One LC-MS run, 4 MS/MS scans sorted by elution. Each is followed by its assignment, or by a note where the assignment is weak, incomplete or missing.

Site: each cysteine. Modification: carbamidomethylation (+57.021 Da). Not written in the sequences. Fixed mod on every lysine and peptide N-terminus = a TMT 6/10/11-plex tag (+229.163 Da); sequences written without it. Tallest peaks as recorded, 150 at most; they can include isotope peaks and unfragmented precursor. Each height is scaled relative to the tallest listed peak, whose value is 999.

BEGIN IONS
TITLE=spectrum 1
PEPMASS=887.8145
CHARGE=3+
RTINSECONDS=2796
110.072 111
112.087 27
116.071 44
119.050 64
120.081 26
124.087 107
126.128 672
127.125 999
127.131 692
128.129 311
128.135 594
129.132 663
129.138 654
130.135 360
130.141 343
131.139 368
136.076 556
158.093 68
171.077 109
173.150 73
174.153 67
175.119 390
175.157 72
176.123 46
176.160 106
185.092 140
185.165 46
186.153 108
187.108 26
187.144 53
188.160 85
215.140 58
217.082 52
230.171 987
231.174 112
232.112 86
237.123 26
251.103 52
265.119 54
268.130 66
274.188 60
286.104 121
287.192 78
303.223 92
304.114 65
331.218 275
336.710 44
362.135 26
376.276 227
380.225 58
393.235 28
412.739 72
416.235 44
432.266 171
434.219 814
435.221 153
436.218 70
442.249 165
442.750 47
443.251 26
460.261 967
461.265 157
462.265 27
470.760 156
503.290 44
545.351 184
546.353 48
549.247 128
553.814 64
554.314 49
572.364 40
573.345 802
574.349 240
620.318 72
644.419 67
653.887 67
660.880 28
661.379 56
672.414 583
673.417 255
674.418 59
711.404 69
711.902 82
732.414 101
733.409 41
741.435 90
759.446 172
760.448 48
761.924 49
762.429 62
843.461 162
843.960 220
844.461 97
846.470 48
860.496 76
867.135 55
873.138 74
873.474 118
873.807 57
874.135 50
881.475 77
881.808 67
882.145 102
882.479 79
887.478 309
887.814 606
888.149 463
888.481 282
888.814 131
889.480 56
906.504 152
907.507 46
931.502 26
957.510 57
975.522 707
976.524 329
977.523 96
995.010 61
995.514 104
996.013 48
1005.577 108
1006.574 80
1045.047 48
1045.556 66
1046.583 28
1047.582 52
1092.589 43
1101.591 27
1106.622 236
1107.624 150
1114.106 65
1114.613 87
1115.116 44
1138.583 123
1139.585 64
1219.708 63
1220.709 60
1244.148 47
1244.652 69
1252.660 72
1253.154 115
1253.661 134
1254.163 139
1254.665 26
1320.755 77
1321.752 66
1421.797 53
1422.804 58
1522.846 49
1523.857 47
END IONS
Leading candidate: TEIVSTDYTTTLTVKDCVR isolated at M+1
ID confidence: 99%
Matched peaks: {"127.125": "reporter ion", "230.171": "tag ion", "460.261": "b2", "434.219": "y3", "573.345": "b3", "975.522": "b7", "127.131": "reporter ion", "126.128": "reporter ion", "129.132": "reporter ion", "129.138": "reporter ion", "887.814": "precursor^3+ 13C", "128.135": "reporter ion", "672.414": "b4", "136.076": "imm. Y", "888.149": "precursor^3+ 13C2", "175.119": "y1", "131.139": "reporter ion", "130.135": "reporter ion", "130.141": "reporter ion", "976.524": "b7 13C", "128.129": "reporter ion", "887.478": "precursor^3+", "888.481": "precursor^3+ 13C3", "331.218": "b1", "673.417": "b4 13C", "574.349": "b3 13C", "1106.622": "y7", "843.960": "y12^2+ 13C", "545.351": "a3", "759.446": "b5", "432.266": "a2", "442.249": "b2-H2O", "843.461": "y12^2+", "461.265": "b2 13C", "435.221": "y3 13C", "906.504": "y5", "1107.624": "y7 13C", "549.247": "y4", "1138.583": "b8", "286.104": "int(STD-H2O)", "231.174": "tag ion 13C", "1005.577": "y6", "995.514": "y15^2+ 13C", "882.145": "precursor-H2O^3+ 13C2", "844.461": "y12^2+ 13C2", "977.523": "b7 13C2", "303.223": "a1", "741.435": "b5-H2O", "1114.613": "b16^2+ 13C", "711.902": "y10^2+ 13C", "1006.574": "y6 13C", "882.479": "precursor-H2O^3+ 13C3", "881.475": "precursor-H2O^3+", "1320.755": "y9", "860.496": "b6", "711.404": "y10^2+", "158.093": "y1-NH3", "644.419": "a4", "881.808": "precursor-H2O^3+ 13C", "1321.752": "y9 13C", "304.114": "int(STD)", "1114.106": "b16^2+", "553.814": "y7^2+", "1139.585": "b8 13C", "1219.708": "y8", "762.429": "y11^2+ 13C", "995.010": "y15^2+", "1220.709": "y8 13C", "274.188": "y2", "674.418": "b4 13C2", "215.140": "int(TL)", "1422.804": "y10 13C", "957.510": "b7-H2O", "661.379": "y9^2+ 13C", "265.119": "int(YT)", "187.144": "int(TL-CO)", "1421.797": "y10", "217.082": "int(TD)", "554.314": "y7^2+ 13C", "761.924": "y11^2+", "1522.846": "y11", "996.013": "y15^2+ 13C2", "546.353": "a3 13C", "760.448": "b5 13C", "1523.857": "y11 13C", "176.123": "y1 13C", "907.507": "y5 13C", "503.290": "y6^2+", "1115.116": "b16^2+ 13C2", "572.364": "int(VKD)", "660.880": "y9^2+", "462.265": "b2 13C2", "112.087": "imm. R-NH3", "443.251": "b2-H2O 13C", "237.123": "int(YT-CO)", "187.108": "int(VS)"}

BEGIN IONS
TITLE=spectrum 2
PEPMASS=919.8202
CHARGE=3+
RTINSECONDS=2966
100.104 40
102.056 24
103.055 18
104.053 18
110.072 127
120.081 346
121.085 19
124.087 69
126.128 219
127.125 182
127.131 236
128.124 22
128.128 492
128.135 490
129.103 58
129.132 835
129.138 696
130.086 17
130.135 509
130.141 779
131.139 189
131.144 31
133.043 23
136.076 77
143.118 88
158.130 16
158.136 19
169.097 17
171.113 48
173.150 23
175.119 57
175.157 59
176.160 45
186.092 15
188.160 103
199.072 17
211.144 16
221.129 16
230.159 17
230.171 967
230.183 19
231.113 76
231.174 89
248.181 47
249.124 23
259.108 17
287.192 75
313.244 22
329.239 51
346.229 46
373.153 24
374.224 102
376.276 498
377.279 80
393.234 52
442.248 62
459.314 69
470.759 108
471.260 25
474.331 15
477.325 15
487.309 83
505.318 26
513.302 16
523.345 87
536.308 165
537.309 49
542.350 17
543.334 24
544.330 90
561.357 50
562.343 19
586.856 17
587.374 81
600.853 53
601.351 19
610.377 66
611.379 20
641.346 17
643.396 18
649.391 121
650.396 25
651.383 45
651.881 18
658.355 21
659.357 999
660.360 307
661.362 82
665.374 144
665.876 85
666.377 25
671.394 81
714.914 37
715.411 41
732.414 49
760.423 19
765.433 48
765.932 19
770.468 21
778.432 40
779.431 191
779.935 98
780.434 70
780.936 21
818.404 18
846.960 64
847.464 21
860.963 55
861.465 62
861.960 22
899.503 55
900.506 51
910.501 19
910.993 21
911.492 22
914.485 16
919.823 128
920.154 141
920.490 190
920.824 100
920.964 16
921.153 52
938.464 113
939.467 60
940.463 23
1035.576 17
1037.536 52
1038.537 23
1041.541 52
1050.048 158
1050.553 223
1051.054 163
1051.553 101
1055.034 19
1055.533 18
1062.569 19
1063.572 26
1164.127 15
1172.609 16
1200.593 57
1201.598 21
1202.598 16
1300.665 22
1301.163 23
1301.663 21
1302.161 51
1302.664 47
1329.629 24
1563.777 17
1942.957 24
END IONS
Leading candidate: GSLGDPSKEVEYVCELCK
ID confidence: 99%
Peptide ends: one end was not made by the enzyme
Matched peaks: {"659.357": "b5", "230.171": "tag ion", "129.132": "reporter ion", "130.141": "reporter ion", "129.138": "reporter ion", "130.135": "reporter ion", "376.276": "y1", "128.128": "reporter ion", "128.135": "reporter ion", "660.360": "b5 13C", "127.131": "reporter ion", "1050.553": "y13^2+ 13C", "126.128": "reporter ion", "779.431": "b11^2+", "920.490": "precursor^3+ 13C2", "131.139": "reporter ion", "127.125": "reporter ion", "536.308": "y2", "1051.054": "y13^2+ 13C2", "1050.048": "y13^2+", "665.374": "b9^2+", "920.154": "precursor^3+ 13C", "919.823": "precursor^3+", "649.391": "y3", "938.464": "y5", "374.224": "b2", "1051.553": "y13^2+ 13C3", "920.824": "precursor^3+ 13C3", "779.935": "b11^2+ 13C", "544.330": "b4", "231.174": "tag ion 13C", "143.118": "int(LG-CO)", "665.876": "b9^2+ 13C", "487.309": "b3", "661.362": "b5 13C2", "671.394": "int(PSKE)", "377.279": "y1 13C", "136.076": "imm. Y", "287.192": "b1", "780.434": "b11^2+ 13C2", "459.314": "a3", "861.465": "b12^2+ 13C", "939.467": "y5 13C", "1200.593": "y7", "899.503": "int(PSKEVE)", "860.963": "b12^2+", "600.853": "b8^2+", "1041.541": "y13-NH3^2+", "1037.536": "y6", "900.506": "int(PSKEVE) 13C", "537.309": "y2 13C", "171.113": "int(LG)", "346.229": "a2", "715.411": "b10^2+ 13C", "778.432": "y4", "714.914": "b10^2+", "131.144": "reporter ion", "650.396": "y3 13C", "666.377": "b9^2+ 13C2", "102.056": "imm. E", "1329.629": "y8", "1038.537": "y6 13C", "133.043": "imm. C(cam)", "940.463": "y5 13C2", "128.124": "reporter ion", "861.960": "b12^2+ 13C2", "1201.598": "y7 13C", "780.936": "b11^2+ 13C3", "910.501": "b13^2+", "1055.034": "b15^2+", "601.351": "b8^2+ 13C", "760.423": "y4-H2O", "1055.533": "b15^2+ 13C", "542.350": "int(PSK)", "641.346": "b5-H2O", "1202.598": "y7 13C2"}

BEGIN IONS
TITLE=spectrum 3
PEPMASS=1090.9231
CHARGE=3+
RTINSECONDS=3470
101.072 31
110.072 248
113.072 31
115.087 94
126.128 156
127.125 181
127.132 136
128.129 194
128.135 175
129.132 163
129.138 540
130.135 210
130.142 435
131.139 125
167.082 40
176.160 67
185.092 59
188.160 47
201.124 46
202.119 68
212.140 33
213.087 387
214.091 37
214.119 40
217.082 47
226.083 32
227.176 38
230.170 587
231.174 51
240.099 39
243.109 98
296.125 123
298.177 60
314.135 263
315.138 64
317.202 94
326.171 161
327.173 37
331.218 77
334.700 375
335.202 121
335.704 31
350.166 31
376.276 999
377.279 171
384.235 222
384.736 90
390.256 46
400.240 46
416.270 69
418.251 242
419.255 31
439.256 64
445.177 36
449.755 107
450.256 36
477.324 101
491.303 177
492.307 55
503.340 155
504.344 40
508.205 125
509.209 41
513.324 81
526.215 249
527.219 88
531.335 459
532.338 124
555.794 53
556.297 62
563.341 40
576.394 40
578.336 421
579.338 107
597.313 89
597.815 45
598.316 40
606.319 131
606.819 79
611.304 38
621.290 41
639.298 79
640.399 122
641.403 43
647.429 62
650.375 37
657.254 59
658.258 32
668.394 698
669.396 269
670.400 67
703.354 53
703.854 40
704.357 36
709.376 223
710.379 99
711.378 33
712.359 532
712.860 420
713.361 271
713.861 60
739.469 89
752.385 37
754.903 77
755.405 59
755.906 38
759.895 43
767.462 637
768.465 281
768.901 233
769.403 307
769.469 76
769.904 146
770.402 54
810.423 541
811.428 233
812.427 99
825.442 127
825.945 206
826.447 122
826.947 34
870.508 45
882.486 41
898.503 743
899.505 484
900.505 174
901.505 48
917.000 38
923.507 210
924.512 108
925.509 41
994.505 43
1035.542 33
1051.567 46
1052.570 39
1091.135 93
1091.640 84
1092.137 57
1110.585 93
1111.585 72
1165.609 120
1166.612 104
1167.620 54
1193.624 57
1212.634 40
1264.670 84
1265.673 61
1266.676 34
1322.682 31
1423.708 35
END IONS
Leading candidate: TSIHVMPDTPDILLSRVNQITMSDK isolated at M+1
ID confidence: 60%
Other candidates: TSIHVMPDTPDILLSRVN[Deamidated]QITMSDK (30%)
Deamidation and a 13C precursor both add about 1 Da.
Matched peaks (top candidate): {"376.276": "y1", "898.503": "b6", "668.394": "b4", "767.462": "b5", "230.170": "tag ion", "810.423": "y5", "129.138": "reporter ion", "712.359": "b11^2+", "899.505": "b6 13C", "531.335": "b3", "130.142": "reporter ion", "578.336": "y3", "712.860": "b11^2+ 13C", "213.087": "int(PD)", "334.700": "b4^2+", "769.403": "b12^2+ 13C", "768.465": "b5 13C", "713.361": "b11^2+ 13C2", "669.396": "b4 13C", "314.135": "int(PDT)", "526.215": "int(PDTPD)", "110.072": "imm. H", "418.251": "b2", "811.428": "y5 13C", "768.901": "b12^2+", "709.376": "y4", "384.235": "b5^2+", "130.135": "reporter ion", "923.507": "y6", "825.945": "b13^2+ 13C", "128.129": "reporter ion", "127.125": "reporter ion", "491.303": "y2", "128.135": "reporter ion", "900.505": "b6 13C2", "377.279": "y1 13C", "129.132": "reporter ion", "326.171": "int(PDI)", "126.128": "reporter ion", "503.340": "a3", "769.904": "b12^2+ 13C2", "127.132": "reporter ion", "606.319": "b9^2+", "825.442": "b13^2+", "131.139": "reporter ion", "532.338": "b3 13C", "296.125": "int(PDT-H2O)", "640.399": "a4", "826.447": "b13^2+ 13C2", "335.202": "b4^2+ 13C", "1165.609": "y8", "924.512": "y6 13C", "579.338": "y3 13C", "449.755": "b6^2+", "1166.612": "y8 13C", "812.427": "y5 13C2", "710.379": "y4 13C", "243.109": "int(NQ)", "1110.585": "b8", "384.736": "b5^2+ 13C", "597.313": "b9-H2O^2+", "739.469": "a5", "527.219": "int(PDTPD) 13C", "1264.670": "y9", "513.324": "b3-H2O", "606.819": "b9^2+ 13C", "639.298": "int(PDTPDI)", "331.218": "b1", "769.469": "b5 13C2", "1111.585": "b8 13C", "670.400": "b4 13C2", "439.256": "int(PDIL)", "315.138": "int(PDT) 13C", "556.297": "b8^2+ 13C", "1265.673": "y9 13C", "713.861": "b11^2+ 13C3", "185.092": "int(PD-CO)", "1193.624": "b9-H2O", "492.307": "y2 13C", "1167.620": "y8 13C2", "770.402": "b12^2+ 13C3", "555.794": "b8^2+", "703.354": "b11-H2O^2+", "231.174": "tag ion 13C", "901.505": "b6 13C3", "217.082": "int(DT)", "390.256": "a2", "1051.567": "y7", "400.240": "b2-H2O", "201.124": "int(SI)", "870.508": "a6", "597.815": "b9-H2O^2+ 13C", "759.895": "b12-H2O^2+", "641.403": "a4 13C", "925.509": "y6 13C2", "598.316": "b9-H2O^2+ 13C2", "504.344": "a3 13C", "214.119": "int(VN)", "703.854": "b11-H2O^2+ 13C", "1052.570": "y7 13C", "227.176": "int(IL)", "214.091": "int(PD) 13C", "327.173": "int(PDI) 13C", "445.177": "int(MPDT)", "450.256": "b6^2+ 13C", "704.357": "b11-H2O^2+ 13C2", "1423.708": "b11", "826.947": "b13^2+ 13C3", "1266.676": "y9 13C2", "711.378": "y4 13C2", "101.072": "imm. Q", "335.704": "b4^2+ 13C2", "419.255": "b2 13C"}

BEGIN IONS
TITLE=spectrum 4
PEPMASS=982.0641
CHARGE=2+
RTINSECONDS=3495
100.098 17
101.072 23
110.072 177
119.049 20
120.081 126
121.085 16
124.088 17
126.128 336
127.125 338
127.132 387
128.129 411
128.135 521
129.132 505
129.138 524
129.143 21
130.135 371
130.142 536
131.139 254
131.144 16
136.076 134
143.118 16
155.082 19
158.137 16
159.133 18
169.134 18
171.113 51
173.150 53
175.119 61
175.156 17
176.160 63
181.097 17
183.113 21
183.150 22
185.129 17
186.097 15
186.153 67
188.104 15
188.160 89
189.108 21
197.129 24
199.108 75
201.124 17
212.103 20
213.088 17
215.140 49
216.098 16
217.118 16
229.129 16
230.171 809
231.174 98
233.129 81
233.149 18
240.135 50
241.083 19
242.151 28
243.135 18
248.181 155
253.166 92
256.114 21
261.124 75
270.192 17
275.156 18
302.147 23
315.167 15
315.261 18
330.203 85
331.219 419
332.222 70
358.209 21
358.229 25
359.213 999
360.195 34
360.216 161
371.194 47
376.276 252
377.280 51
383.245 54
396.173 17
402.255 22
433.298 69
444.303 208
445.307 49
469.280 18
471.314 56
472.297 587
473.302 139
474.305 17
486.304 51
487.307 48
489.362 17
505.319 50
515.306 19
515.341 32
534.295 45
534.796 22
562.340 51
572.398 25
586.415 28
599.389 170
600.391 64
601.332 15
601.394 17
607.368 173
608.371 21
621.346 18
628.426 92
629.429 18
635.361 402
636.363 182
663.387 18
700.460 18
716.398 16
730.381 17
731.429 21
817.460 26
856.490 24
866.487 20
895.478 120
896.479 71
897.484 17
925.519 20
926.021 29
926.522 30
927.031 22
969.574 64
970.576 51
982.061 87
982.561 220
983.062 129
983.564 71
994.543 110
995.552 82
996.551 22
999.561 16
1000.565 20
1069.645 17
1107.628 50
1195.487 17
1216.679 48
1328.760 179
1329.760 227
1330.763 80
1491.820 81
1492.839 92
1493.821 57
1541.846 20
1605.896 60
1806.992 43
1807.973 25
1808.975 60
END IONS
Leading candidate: EIYPYVIQELRPTL
ID confidence: 99%
Peptide ends: one end was not made by the enzyme
Matched peaks: {"359.213": "b1", "230.171": "tag ion", "472.297": "b2", "130.142": "reporter ion", "129.138": "reporter ion", "128.135": "reporter ion", "129.132": "reporter ion", "331.219": "a1", "128.129": "reporter ion", "635.361": "b3", "127.132": "reporter ion", "130.135": "reporter ion", "127.125": "reporter ion", "126.128": "reporter ion", "131.139": "reporter ion", "1329.760": "y11 13C", "444.303": "a2", "636.363": "b3 13C", "1328.760": "y11", "607.368": "a3", "599.389": "y5", "360.216": "b1 13C", "473.302": "b2 13C", "136.076": "imm. Y", "895.478": "b5", "994.543": "b6", "231.174": "tag ion 13C", "982.061": "precursor^2+", "330.203": "y3", "995.552": "b6 13C", "233.129": "int(YP-CO)", "1491.820": "y12", "1330.763": "y11 13C2", "199.108": "int(PT)", "261.124": "int(YP)", "896.479": "b5 13C", "332.222": "a1 13C", "600.391": "y5 13C", "969.574": "y8", "970.576": "y8 13C", "171.113": "int(PT-CO)", "486.304": "y4", "1107.628": "b7", "215.140": "y2-H2O", "445.307": "a2 13C", "371.194": "int(IQE)", "360.195": "int(PYV)", "242.151": "int(IQ)", "817.460": "b11^2+", "856.490": "y7", "101.072": "imm. Q", "996.551": "b6 13C2", "608.371": "a3 13C", "129.143": "reporter ion", "469.280": "y4-NH3", "233.149": "y2", "243.135": "int(EL)", "601.394": "y5 13C2", "270.192": "int(LR)", "474.305": "b2 13C2", "897.484": "b5 13C2", "730.381": "int(PYVIQE)", "181.097": "int(PT-H2O)", "131.144": "reporter ion", "601.332": "int(PYVIQ)"}

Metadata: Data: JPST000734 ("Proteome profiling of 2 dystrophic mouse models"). Sample from Mus musculus. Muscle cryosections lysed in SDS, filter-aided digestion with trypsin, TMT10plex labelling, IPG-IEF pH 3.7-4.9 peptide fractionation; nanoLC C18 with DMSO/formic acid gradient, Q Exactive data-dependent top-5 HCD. Sample details: strain: C57BL/6 background; material: tibialis anterior muscle; health: mixed: healthy and Duchenne muscular dystrophy models; multiplexed genotypes: wild type, mdx, mdx52 (3 mice each); fraction: IEF fraction 43. The peptides result from digestion with trypsin. Spectra were recorded on Q Exactive using HCD fragmentation.